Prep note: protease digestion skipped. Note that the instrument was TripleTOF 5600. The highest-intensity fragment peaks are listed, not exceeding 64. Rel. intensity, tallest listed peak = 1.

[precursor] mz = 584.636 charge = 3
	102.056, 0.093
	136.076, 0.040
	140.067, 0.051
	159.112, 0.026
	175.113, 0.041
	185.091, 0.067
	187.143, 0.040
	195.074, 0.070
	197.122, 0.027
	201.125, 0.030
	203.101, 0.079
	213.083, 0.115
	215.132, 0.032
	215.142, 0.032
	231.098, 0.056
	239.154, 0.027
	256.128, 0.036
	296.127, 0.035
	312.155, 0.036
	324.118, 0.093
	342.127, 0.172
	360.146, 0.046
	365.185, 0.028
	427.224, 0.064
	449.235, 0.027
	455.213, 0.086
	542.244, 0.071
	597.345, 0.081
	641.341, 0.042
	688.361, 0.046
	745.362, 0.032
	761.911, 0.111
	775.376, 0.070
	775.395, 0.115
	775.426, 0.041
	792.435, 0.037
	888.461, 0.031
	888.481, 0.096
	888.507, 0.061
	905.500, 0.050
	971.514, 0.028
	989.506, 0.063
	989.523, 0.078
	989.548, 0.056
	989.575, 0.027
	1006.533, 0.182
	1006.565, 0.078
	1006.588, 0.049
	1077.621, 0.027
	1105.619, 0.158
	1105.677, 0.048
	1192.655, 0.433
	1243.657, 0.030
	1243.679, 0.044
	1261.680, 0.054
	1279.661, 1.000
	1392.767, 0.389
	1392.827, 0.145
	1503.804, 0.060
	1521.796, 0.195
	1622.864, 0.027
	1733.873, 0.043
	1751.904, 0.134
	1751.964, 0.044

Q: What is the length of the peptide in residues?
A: Length: 16 residues.

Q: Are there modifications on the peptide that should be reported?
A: Negative.

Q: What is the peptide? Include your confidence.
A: ETELSSVTLSTCRGIR (confidence 0.99)

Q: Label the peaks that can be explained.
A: 1279.661: y12, 1192.655: y11, 1392.767: y13, 1521.796: y14, 1006.533: y9, 342.127: b3-H2O, 1105.619: y10, 1751.904: precursor, 775.395: y7-NH3, 213.083: b2-H2O, 888.481: y8-NH3, 102.056: a1, 455.213: b4-H2O, 203.101: a2, 989.523: y9-NH3, 542.244: b5-H2O, 1503.804: y14-H2O, 231.098: b2, 1261.680: y12-H2O, 905.500: y8, 688.361: y6-NH3, 360.146: b3, 175.113: y1, 187.143: int. TL-CO, 792.435: y7, 215.142: int. TL, 201.125: int. LS, 1622.864: y15

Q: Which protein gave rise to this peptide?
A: Disintegrin and metalloproteinase domain-containing protein 19 (ADAM19, Q9H013), residues 121 to 136.